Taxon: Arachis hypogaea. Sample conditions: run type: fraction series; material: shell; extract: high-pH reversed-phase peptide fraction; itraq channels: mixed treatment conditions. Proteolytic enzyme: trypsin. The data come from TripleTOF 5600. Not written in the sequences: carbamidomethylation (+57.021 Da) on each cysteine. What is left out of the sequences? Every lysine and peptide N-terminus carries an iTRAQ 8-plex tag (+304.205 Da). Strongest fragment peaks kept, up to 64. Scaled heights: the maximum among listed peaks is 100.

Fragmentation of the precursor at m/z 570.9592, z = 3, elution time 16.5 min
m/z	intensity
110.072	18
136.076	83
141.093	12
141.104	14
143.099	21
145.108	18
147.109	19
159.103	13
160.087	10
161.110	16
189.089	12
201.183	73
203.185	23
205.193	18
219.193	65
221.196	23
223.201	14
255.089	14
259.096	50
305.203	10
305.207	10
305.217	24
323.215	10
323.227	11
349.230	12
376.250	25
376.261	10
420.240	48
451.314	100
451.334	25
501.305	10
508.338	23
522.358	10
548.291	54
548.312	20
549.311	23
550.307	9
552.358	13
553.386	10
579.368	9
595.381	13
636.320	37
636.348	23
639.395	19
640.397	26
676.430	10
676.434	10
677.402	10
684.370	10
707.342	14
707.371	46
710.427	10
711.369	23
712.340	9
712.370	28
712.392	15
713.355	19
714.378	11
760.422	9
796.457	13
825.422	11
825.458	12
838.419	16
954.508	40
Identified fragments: 451.314 (y1), 508.338 (y2), 595.381 (y3), 376.250 (b1), 707.371 (b4), 838.419 (b5), 136.076 (imm(Y))
Proposed peptide: AMEAMYDSGK
Match probability: 0.99
Other contenders: nothing close
Mods: only the fixed ones | Calculated monoisotopic mass: 1709.8578 Da | Explained intensity: 22% | Protein match: NADP-dependent oxidoreductase domain-containing protein (Ahy_B02g060791, A0A445AJC3) | Residues: 143-152 | Organism: Arachis hypogaea | Measured neutral mass: 1709.856 Da